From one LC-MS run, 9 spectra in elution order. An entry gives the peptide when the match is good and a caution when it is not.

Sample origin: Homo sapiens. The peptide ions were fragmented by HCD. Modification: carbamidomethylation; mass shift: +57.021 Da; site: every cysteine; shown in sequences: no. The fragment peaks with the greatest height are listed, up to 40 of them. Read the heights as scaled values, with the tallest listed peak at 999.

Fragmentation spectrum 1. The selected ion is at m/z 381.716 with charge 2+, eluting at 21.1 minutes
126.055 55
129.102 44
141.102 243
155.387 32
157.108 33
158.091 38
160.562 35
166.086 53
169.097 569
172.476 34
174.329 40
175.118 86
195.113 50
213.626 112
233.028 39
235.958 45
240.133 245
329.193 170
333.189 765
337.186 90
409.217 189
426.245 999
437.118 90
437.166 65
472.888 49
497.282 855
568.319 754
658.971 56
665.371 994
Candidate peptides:
1. PPAAPPGR, 0.99
Chemical formula: C34H55N11O9
Calculated monoisotopic mass: 761.4184 Da
Share of listed intensity explained: 91%
Precursor neutral mass: 761.417 Da
Stretches of unproven order: P6-G7
Matched peaks:
m/z 141.102: internal PA-CO
m/z 157.108: y1-H2O
m/z 158.091: y1-NH3
m/z 169.097: internal PA
m/z 175.118: y1
m/z 195.113: b2
m/z 213.626: y4++
m/z 240.133: internal PAA
m/z 329.193: y3
m/z 333.189: y7++
m/z 337.186: b4
m/z 409.217: y4-NH3
m/z 426.245: y4
m/z 497.282: y5
m/z 568.319: y6
m/z 665.371: y7

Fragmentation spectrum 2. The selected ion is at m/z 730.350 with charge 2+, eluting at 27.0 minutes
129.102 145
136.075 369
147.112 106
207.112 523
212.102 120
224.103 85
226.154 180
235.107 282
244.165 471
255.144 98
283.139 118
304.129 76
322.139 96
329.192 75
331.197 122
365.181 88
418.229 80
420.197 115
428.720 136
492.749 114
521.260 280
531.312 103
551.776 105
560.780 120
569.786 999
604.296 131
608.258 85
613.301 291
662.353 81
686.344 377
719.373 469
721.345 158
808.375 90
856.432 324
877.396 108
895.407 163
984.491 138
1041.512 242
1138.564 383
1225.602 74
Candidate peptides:
1. AYSPGGAHGMLSSPK, 0.99
Chemical formula: C63H98N18O20S
Calculated monoisotopic mass: 1458.6925 Da
Share of listed intensity explained: 84%
Precursor neutral mass: 1458.685 Da
Stretches of unproven order: A1-Y2, G6-A7
Matched peaks:
m/z 129.102: y1-H2O
m/z 136.075: imm. Y
m/z 147.112: y1
m/z 207.112: a2
m/z 212.102: internal PGG
m/z 226.154: y2-H2O
m/z 235.107: b2
m/z 244.165: y2
m/z 283.139: internal PGGA
m/z 304.129: b3-H2O
m/z 322.139: b3
m/z 331.197: y3
m/z 418.229: y4
m/z 420.197: internal PGGAH
m/z 428.720: y8++
m/z 492.749: y10++
m/z 521.260: y11++
m/z 531.312: y5
m/z 560.780: y12-H2O++
m/z 569.786: y12++
m/z 604.296: y13-H2O++
m/z 613.301: y13++
m/z 662.353: y6
m/z 719.373: y7
m/z 721.345: parent-H2O++
m/z 856.432: y8
m/z 984.491: y10
m/z 1041.512: y11
m/z 1138.564: y12
m/z 1225.602: y13

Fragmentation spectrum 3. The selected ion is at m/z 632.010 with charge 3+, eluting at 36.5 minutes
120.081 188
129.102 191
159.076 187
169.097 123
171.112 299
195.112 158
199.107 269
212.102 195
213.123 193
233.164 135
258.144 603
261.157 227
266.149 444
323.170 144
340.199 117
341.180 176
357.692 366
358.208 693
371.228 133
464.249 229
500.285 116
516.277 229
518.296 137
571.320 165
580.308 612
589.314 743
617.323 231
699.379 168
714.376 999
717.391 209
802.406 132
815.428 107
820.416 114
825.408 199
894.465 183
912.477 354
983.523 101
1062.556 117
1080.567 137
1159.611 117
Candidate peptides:
1. TGVLFAQPPAPTPTSAPNK, 0.90
Chemical formula: C86H136N22O26
Calculated monoisotopic mass: 1892.9996 Da
Share of listed intensity explained: 91%
Precursor neutral mass: 1893.008 Da
Stretches of unproven order: T1-G2, A6-Q7, P9-A10, S15-A16, N18-K19
Matched peaks:
m/z 120.081: imm. F
m/z 129.102: y1-H2O
m/z 159.076: b2
m/z 169.097: internal PA
m/z 171.112: internal PT-CO
m/z 195.112: internal PP
m/z 199.107: internal PT
m/z 212.102: internal PN
m/z 258.144: b3
m/z 261.157: y2
m/z 266.149: internal PPA
m/z 323.170: internal QPP
m/z 340.199: y3-H2O
m/z 341.180: y3-NH3
m/z 357.692: y7++
m/z 358.208: y3
m/z 371.228: b4
m/z 464.249: internal PPAPT
m/z 500.285: b5-H2O
m/z 516.277: y5
m/z 518.296: b5
m/z 571.320: b6-H2O
m/z 580.308: y12-H2O++
m/z 589.314: y12++
m/z 617.323: y6
m/z 699.379: b7-H2O
m/z 714.376: y7
m/z 717.391: b7
m/z 815.428: y8
m/z 894.465: b9-NH3
m/z 912.477: y9
m/z 1062.556: b11-NH3
m/z 1080.567: y11
m/z 1159.611: y12-H2O

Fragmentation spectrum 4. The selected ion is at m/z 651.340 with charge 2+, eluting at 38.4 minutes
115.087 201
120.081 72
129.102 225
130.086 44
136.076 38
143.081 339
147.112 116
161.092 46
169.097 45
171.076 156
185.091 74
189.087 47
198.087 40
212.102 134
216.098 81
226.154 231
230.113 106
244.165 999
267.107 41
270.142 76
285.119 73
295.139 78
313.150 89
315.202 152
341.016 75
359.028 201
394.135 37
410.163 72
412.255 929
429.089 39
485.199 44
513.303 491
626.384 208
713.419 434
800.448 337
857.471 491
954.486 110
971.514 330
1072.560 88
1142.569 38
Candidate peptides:
1. AASTNGSSITPAPK, 0.90
Chemical formula: C54H92N16O21
Calculated monoisotopic mass: 1300.6623 Da
Share of listed intensity explained: 89%
Precursor neutral mass: 1300.665 Da
Stretches of unproven order: none
Matched peaks:
m/z 115.087: a2
m/z 129.102: y1-H2O
m/z 130.086: y1-NH3
m/z 143.081: b2
m/z 147.112: y1
m/z 161.092: internal ST-CO
m/z 169.097: internal PA
m/z 171.076: internal ST-H2O
m/z 189.087: internal ST
m/z 198.087: internal TN-H2O
m/z 212.102: b3-H2O
m/z 216.098: internal TN
m/z 226.154: y2-H2O
m/z 230.113: b3
m/z 244.165: y2
m/z 270.142: internal TPA
m/z 313.150: b4-H2O
m/z 315.202: y3
m/z 412.255: y4
m/z 485.199: b6-NH3
m/z 513.303: y5
m/z 626.384: y6
m/z 713.419: y7
m/z 800.448: y8
m/z 857.471: y9
m/z 954.486: y10-NH3
m/z 971.514: y10
m/z 1072.560: y11
m/z 1142.569: y12-NH3

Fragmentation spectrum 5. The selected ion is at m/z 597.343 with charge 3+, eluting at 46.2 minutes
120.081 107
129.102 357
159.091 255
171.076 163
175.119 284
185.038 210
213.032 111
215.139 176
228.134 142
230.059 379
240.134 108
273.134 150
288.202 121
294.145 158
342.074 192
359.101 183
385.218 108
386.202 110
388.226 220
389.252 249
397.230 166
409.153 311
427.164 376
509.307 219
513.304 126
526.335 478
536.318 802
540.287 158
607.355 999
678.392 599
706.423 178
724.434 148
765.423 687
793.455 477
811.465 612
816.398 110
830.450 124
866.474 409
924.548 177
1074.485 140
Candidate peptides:
1. KGLNLPTSITSAAFTLR, 0.99
Chemical formula: C80H136N22O24
Calculated monoisotopic mass: 1789.0098 Da
Share of listed intensity explained: 65%
Precursor neutral mass: 1789.007 Da
Stretches of unproven order: K1-L5, P6-T7
Matched peaks:
m/z 120.081: imm. F
m/z 175.119: y1
m/z 215.139: internal IT
m/z 228.134: internal LN
m/z 288.202: y2
m/z 389.252: y3
m/z 397.230: b8-H2O++
m/z 509.307: b5-NH3
m/z 513.304: b10++
m/z 526.335: b5
m/z 536.318: y4
m/z 607.355: y5
m/z 678.392: y6
m/z 706.423: b7-H2O
m/z 724.434: b7
m/z 765.423: y7
m/z 793.455: b8-H2O
m/z 811.465: b8
m/z 866.474: y8
m/z 924.548: b9

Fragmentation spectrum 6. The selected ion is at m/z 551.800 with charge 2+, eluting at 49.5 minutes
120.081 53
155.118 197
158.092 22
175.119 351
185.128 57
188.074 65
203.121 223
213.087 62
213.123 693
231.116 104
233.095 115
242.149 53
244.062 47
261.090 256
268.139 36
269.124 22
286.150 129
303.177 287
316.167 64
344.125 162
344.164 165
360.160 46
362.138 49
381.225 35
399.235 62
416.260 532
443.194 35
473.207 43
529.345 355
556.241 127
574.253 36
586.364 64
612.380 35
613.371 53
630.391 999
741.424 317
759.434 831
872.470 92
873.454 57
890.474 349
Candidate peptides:
1. [+42.0106]-AVMETLLQR, 0.99
Chemical formula: C47H83N13O15S
Calculated monoisotopic mass: 1101.5852 Da
Share of listed intensity explained: 92%
Precursor neutral mass: 1101.585 Da
Stretches of unproven order: A1-V2
Matched peaks:
m/z 158.092: y1-NH3
m/z 175.119: y1
m/z 185.128: a2
m/z 203.121: internal VM-CO
m/z 213.123: b2
m/z 231.116: internal VM
m/z 233.095: internal ME-CO
m/z 242.149: internal LQ
m/z 261.090: internal ME
m/z 286.150: y2-NH3
m/z 303.177: y2
m/z 316.167: a3
m/z 344.125: internal MET-H2O
m/z 344.164: b3
m/z 360.160: internal VME
m/z 362.138: internal MET
m/z 399.235: y3-NH3
m/z 416.260: y3
m/z 473.207: b4
m/z 529.345: y4
m/z 556.241: b5-H2O
m/z 574.253: b5
m/z 612.380: y5-H2O
m/z 613.371: y5-NH3
m/z 630.391: y5
m/z 741.424: y6-H2O
m/z 759.434: y6
m/z 872.470: y7-H2O
m/z 873.454: y7-NH3
m/z 890.474: y7

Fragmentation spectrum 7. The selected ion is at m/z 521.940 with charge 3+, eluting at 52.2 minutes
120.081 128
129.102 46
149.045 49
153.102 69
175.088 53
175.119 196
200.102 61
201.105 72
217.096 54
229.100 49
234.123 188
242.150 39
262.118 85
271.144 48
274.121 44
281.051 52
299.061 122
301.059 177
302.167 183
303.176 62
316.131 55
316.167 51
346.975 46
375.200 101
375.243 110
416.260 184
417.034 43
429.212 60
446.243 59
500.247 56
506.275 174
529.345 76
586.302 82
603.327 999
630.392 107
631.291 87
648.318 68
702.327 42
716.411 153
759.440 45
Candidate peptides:
1. NFLAMAAQLPMSIR selected as M+1, 0.55
2. NFLAMAAQ[+0.9840]LPMSIR, 0.35
Precursor neutral mass: 1562.798 Da (M+1 peak)
Matched peaks for the leading candidate:
m/z 120.081: imm. F
m/z 175.119: y1
m/z 200.102: internal AQ
m/z 201.105: internal PM-CO
m/z 229.100: internal PM
m/z 234.123: a2
m/z 242.150: internal QL
m/z 262.118: b2
m/z 274.121: internal AMA
m/z 302.167: y5++
m/z 316.131: internal PMS
m/z 316.167: internal LAM
m/z 375.200: b3
m/z 429.212: b4-NH3
m/z 446.243: b4
m/z 506.275: y4
m/z 586.302: y5-NH3
m/z 603.327: y5
m/z 631.291: b6-NH3
m/z 648.318: b6
m/z 702.327: b7-NH3
m/z 716.411: y6

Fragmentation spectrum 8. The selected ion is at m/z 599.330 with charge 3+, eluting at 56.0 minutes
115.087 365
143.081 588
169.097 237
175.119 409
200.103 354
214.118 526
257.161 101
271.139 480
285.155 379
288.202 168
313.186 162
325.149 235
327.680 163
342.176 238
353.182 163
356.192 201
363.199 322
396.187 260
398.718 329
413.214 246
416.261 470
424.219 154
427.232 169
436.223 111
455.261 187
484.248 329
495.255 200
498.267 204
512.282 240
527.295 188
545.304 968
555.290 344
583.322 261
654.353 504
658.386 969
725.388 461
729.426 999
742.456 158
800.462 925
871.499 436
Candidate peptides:
1. AAAAQAAVAAQAAALEQLR selected as M+1, 0.90
Chemical formula: C76H131N25O25
Calculated monoisotopic mass: 1793.9748 Da
Share of listed intensity explained: 77%
Precursor neutral mass: 1794.968 Da (M+1 peak)
Stretches of unproven order: A10-Q11
Matched peaks:
m/z 115.087: a2
m/z 143.081: b2
m/z 175.119: y1
m/z 200.103: internal AQ
m/z 214.118: b3
m/z 257.161: a4
m/z 271.139: internal AAQ
m/z 285.155: b4
m/z 288.202: y2
m/z 313.186: internal AAVA
m/z 342.176: internal AAAQ
m/z 396.187: b5-NH3
m/z 413.214: b5
m/z 416.261: y3
m/z 484.248: b6
m/z 527.295: y4-H2O
m/z 545.304: y4
m/z 555.290: b7
m/z 654.353: b8
m/z 658.386: y5
m/z 725.388: b9
m/z 729.426: y6
m/z 800.462: y7
m/z 871.499: y8

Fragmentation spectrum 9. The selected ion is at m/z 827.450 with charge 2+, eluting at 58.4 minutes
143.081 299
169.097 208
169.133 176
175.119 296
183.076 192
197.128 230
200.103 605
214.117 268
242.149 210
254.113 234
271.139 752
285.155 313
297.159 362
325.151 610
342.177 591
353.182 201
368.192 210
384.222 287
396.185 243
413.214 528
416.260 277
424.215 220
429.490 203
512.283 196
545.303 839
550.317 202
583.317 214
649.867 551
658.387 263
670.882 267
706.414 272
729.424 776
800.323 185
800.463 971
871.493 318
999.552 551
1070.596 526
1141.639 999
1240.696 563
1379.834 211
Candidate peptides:
1. AAQAAVAAQAAALEQLR selected as M+1, 0.90
Chemical formula: C70H121N23O23
Calculated monoisotopic mass: 1651.9006 Da
Share of listed intensity explained: 72%
Precursor neutral mass: 1652.885 Da (M+1 peak)
Stretches of unproven order: Q15-L16
Matched peaks:
m/z 143.081: b2
m/z 175.119: y1
m/z 200.103: internal AQ
m/z 214.117: internal AAA
m/z 242.149: internal QL
m/z 254.113: b3-NH3
m/z 271.139: b3
m/z 325.151: b4-NH3
m/z 342.177: b4
m/z 396.185: b5-NH3
m/z 413.214: b5
m/z 416.260: y3
m/z 512.283: b6
m/z 545.303: y4
m/z 583.317: b7
m/z 658.387: y5
m/z 729.424: y6
m/z 800.463: y7
m/z 871.493: y8
m/z 999.552: y9
m/z 1070.596: y10
m/z 1141.639: y11
m/z 1240.696: y12